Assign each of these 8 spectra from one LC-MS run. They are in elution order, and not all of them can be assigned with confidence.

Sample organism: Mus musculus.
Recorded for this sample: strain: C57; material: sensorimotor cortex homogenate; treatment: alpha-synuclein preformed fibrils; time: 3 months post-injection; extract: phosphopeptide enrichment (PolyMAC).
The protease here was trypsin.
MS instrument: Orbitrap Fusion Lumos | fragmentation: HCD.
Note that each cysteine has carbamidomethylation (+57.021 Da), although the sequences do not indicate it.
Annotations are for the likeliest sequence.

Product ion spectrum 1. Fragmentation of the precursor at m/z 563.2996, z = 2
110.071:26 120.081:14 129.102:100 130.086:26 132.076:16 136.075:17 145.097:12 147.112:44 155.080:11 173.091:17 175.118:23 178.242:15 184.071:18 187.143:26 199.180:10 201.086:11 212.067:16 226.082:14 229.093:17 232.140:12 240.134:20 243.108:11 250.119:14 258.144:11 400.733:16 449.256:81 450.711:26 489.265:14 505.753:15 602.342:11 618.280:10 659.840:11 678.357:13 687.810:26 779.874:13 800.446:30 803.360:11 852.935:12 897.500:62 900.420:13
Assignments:
- y1 +K, 147.11
- y4 +VQD, 489.27
- y5 +I, 602.34
- y7 +PT, 800.45
- y7^2, 400.73
- y8 +P, 897.50
- y8^2, 449.26
- b2 +NN, 229.09
- y1-H2O, 129.10
- y1-NH3, 130.09
- b2-NH3, 212.07
Peptide call: NNPPTIVQDK
Match probability: 0.85
Competing matches: none
Monoisotopic mass: 1124.5826 Da
Matched intensity: 48%

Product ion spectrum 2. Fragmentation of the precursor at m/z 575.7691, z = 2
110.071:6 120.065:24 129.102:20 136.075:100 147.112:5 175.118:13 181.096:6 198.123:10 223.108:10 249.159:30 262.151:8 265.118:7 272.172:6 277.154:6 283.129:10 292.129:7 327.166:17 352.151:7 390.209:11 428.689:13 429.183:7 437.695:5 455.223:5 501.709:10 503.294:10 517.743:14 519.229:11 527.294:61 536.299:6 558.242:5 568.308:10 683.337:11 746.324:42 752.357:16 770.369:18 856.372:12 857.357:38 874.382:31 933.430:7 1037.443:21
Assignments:
- y1 +R, 175.12
- y2 +S, 262.15
- y3 +Q, 390.21
- y4 +I, 503.29
- y5 +Y[+79.9663], 746.32
- y6 +Q, 874.38
- y6^2, 437.70
- y7 +Y, 1037.44
- y7^2, 519.23
- b2 +IY, 277.15
- y6-H2O, 856.37
- y6-NH3, 857.36
- y6-H2O^2, 428.69
- y6-NH3^2, 429.18
- a2, 249.16
- internal YQ, 292.13
- imm. Y, 136.08
Peptide call: IYQY[+79.9663]IQSR
Match probability: 0.95
Competing matches: none
Monoisotopic mass: 1149.5220 Da
Matched intensity: 56%

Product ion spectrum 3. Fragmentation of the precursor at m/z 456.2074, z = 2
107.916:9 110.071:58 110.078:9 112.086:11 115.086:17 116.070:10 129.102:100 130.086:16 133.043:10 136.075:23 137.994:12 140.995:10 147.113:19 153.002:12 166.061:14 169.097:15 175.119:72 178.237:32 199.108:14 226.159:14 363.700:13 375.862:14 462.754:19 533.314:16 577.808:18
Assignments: none
Peptide call: unidentified

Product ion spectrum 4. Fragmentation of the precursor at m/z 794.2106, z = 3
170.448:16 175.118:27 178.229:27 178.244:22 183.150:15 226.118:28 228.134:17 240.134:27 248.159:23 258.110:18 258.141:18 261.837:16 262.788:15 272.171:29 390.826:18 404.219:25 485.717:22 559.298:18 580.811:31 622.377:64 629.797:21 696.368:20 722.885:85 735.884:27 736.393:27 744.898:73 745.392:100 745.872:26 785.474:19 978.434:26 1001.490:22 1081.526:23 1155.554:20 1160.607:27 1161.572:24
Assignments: none
Peptide call: none found

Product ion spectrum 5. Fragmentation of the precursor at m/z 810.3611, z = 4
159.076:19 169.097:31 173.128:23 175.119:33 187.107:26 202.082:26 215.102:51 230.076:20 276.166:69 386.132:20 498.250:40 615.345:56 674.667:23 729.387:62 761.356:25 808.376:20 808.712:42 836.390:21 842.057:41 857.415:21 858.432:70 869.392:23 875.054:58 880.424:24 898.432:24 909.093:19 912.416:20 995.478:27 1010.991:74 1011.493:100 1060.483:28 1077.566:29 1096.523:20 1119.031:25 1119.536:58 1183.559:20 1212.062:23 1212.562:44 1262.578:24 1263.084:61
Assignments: none
Peptide call: not identified

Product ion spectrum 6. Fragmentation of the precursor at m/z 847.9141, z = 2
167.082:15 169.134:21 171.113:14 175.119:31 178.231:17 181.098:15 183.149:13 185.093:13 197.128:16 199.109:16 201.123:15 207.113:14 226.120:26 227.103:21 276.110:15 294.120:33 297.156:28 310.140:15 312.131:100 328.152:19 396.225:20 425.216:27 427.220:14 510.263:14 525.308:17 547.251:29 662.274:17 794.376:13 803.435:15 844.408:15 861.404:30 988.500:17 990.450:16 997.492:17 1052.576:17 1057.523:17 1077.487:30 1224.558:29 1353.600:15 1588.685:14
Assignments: none
Peptide call: no peptide assigned

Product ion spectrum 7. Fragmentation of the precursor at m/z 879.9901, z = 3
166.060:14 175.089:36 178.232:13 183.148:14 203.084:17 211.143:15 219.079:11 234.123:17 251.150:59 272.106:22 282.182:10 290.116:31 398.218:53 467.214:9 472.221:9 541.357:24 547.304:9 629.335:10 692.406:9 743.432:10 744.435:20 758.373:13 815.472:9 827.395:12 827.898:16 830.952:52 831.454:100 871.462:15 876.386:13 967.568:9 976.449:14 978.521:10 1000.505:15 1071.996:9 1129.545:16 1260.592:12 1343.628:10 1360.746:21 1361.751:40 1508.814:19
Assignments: none
Peptide call: none found

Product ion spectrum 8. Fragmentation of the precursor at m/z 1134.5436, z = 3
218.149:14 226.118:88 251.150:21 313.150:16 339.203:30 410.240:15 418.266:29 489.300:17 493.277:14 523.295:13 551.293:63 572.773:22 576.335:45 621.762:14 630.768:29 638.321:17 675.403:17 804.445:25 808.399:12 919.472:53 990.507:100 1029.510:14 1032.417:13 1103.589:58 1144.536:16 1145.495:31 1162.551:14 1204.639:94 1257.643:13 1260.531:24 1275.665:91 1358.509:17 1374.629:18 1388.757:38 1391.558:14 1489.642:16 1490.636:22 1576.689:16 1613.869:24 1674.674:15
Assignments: none
Peptide call: unassigned